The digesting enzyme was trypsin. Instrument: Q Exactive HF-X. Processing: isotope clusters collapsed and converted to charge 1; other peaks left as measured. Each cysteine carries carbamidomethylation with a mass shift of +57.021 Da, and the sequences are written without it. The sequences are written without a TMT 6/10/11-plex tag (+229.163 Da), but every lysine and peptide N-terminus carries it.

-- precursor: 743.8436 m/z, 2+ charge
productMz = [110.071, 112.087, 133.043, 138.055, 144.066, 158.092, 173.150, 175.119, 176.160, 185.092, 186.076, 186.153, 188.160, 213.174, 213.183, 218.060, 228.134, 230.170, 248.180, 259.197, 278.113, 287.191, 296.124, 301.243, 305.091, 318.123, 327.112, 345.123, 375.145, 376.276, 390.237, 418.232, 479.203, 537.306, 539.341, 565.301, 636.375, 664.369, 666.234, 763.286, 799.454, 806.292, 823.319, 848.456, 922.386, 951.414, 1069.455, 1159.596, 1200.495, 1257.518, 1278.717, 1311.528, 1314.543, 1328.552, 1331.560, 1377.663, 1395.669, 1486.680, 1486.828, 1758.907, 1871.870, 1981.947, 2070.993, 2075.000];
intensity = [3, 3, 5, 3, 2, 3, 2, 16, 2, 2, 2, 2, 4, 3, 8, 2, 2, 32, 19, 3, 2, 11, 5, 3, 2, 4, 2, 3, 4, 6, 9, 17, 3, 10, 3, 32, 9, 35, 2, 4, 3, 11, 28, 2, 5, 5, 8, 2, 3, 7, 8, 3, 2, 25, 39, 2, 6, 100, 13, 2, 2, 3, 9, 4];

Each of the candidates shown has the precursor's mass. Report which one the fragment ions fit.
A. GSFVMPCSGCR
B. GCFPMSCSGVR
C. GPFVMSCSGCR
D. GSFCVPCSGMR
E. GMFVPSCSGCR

Candidate E. The b and y ions that match come to 5 for A, 4 for B, 5 for C, 3 for D and 11 for E.

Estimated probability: 0.99
Ion assignments: immonium R-NH3 112.087, immonium C(cam) 133.043, y1-NH3 158.092, y1 175.119, tag ion 230.170, a1 259.197, b1 287.191, internal CSG 305.091, y2-NH3 318.123, internal PSC-H2O 327.112, internal PSC 345.123, y3-NH3 375.145, a2 390.237, b2 418.232, y4 479.203, a3 537.306, b3 565.301, a4 636.375, b4 664.369, y7-NH3 806.292, y7 823.319, b6 848.456, y8 922.386, y9 1069.455, y10 1200.495, p 1486.680